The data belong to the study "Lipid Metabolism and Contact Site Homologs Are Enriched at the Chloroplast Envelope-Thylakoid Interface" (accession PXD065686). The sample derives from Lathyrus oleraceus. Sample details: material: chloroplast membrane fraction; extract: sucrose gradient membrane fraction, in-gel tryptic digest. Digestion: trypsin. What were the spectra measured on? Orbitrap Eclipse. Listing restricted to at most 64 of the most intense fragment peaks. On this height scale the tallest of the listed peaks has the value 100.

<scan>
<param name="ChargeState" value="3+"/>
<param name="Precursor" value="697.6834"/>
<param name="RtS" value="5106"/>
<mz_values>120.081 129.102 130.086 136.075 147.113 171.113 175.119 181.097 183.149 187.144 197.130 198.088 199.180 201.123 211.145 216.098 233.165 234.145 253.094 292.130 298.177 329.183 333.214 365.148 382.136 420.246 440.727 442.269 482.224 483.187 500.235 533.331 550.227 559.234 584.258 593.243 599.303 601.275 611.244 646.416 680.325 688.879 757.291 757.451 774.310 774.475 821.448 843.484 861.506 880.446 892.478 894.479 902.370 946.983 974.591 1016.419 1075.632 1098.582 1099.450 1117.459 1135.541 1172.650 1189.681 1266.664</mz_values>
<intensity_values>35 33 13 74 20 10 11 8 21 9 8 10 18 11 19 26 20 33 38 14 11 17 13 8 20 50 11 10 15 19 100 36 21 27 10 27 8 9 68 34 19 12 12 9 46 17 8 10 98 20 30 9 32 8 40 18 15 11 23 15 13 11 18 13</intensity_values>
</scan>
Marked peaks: {"147.113": "y1 +K", "234.145": "y2 +S", "333.214": "y3 +V", "420.246": "y4 +S", "533.331": "y5 +L", "646.416": "y6 +L", "774.475": "y7 +Q", "861.506": "y8 +S", "974.591": "y9 +L", "1075.632": "y10 +T", "1189.681": "y11 +N", "253.094": "b2 +DH", "382.136": "b3 +E", "483.187": "b4 +T", "611.244": "b5 +Q", "774.310": "b6 +Y", "902.370": "b7 +Q", "1016.419": "b8 +N", "1117.459": "b9 +T", "559.234": "b9 2+", "129.102": "y1-H2O", "130.086": "y1-NH3", "757.451": "y7-NH3", "1172.650": "y11-NH3", "1099.450": "b9-H2O", "550.227": "b9-H2O 2+", "198.088": "int(NT-H2O)", "201.123": "int(LS)", "216.098": "int(NT)", "292.130": "int(QY)", "329.183": "int(NTL)", "442.269": "int(LSQL)", "136.075": "immonium Y"}
Top hit: DHETQYQNTLSQLLSVSK (0.99)
Precursor mass error: +0.2 ppm
Protein: Uncharacterized protein (KIW84_052904, A0A9D4WRB0)
Residues: 27-44
Protein's organism: Pisum sativum
Observed mass: 2090.028 Da